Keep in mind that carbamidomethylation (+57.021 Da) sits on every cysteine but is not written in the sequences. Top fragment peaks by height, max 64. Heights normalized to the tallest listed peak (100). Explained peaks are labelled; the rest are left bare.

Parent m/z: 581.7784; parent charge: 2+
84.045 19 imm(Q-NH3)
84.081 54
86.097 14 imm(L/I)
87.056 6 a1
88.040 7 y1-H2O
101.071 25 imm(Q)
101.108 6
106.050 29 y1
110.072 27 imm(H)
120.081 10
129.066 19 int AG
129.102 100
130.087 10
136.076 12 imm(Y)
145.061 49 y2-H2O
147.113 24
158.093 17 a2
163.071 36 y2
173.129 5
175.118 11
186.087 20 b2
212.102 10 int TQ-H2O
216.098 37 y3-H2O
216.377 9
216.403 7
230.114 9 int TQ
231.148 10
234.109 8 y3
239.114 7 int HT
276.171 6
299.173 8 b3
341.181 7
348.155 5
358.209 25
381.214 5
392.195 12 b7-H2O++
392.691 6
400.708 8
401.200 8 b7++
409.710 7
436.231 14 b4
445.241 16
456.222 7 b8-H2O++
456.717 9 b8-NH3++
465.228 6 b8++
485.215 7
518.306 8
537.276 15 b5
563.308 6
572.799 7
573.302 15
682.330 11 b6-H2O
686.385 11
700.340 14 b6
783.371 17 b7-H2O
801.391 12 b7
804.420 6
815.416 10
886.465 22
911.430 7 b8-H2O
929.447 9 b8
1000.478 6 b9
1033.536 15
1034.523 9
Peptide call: NAIHTYTQAGS, 99%
Modified residues: none | Chemical formula: C49H75N15O18 | Calculated monoisotopic mass: 1161.5415 Da | Cleavages seen: 9 of 10 | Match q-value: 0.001 | Taxon: Mus musculus | Observed mass: 1161.542 Da | Specificity: one end was not made by the enzyme

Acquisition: The sample comes from Mus musculus. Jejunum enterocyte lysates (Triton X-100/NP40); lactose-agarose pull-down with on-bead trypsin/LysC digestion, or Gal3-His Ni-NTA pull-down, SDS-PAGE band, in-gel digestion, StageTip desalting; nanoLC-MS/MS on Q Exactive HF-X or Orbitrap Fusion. Recorded for this sample: strain: C57BL/6; material: jejunum enterocytes. Peptides were produced with trypsin as the protease. For these spectra the fragmentation method was HCD.